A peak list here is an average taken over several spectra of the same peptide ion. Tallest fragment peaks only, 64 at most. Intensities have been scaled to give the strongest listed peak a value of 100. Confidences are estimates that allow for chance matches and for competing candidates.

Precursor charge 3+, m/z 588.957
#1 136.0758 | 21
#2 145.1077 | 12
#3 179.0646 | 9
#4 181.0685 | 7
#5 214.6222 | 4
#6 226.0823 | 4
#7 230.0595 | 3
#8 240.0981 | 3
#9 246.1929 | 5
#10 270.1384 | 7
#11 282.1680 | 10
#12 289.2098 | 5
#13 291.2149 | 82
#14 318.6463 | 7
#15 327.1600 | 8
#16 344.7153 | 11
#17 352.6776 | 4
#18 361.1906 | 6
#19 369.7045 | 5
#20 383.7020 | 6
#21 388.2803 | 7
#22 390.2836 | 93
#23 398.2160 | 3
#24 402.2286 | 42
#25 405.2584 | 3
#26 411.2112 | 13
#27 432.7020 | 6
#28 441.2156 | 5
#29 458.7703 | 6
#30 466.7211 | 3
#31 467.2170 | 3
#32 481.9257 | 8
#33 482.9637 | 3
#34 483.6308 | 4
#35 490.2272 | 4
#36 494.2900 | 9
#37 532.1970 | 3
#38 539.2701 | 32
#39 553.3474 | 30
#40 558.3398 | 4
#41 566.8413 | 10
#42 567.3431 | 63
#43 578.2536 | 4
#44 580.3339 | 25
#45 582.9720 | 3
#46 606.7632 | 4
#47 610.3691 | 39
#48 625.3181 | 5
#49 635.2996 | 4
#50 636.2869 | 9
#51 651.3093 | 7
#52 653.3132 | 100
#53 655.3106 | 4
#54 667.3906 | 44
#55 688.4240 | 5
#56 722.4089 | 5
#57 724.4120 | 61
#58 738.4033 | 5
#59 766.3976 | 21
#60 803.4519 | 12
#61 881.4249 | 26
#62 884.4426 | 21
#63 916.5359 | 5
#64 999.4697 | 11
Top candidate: [iTRAQ4plex]-HEQNIDC[Carbamidomethyl]GGGYVK[iTRAQ4plex]
P(correct): 99%
Modified residues: an iTRAQ 4-plex tag on the N-terminus, carbamidomethylation on C7 and an iTRAQ 4-plex tag on K13
Elemental formula: C69[13C]6H117N21[15N]2O24S
Theoretical neutral mass: 1763.8505 Da
Labelled peaks: 653.3132 -> b4, 390.2836 -> y2, 291.2149 -> y1, 724.4120 -> y6, 667.3906 -> y5, 610.3691 -> y4, 539.2701 -> b3, 553.3474 -> y3, 881.4249 -> b6, 766.3976 -> b5, 884.4426 -> y7, 136.0758 -> imm Y, 411.2112 -> b2, 145.1077 -> whole tag, 999.4697 -> y8, 282.1680 -> b1, 636.2869 -> b4-NH3, 327.1600 -> b4++, 270.1384 -> b3++, 318.6463 -> b4-NH3++, 432.7020 -> b6-NH3++, 383.7020 -> b5++, 738.4033 -> a5, 441.2156 -> b6++, 625.3181 -> a4, 635.2996 -> b4-H2O, 578.2536 -> b9++, 606.7632 -> b10++

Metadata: The sample derives from Plasmodium falciparum. The spectra were recorded with HCD fragmentation.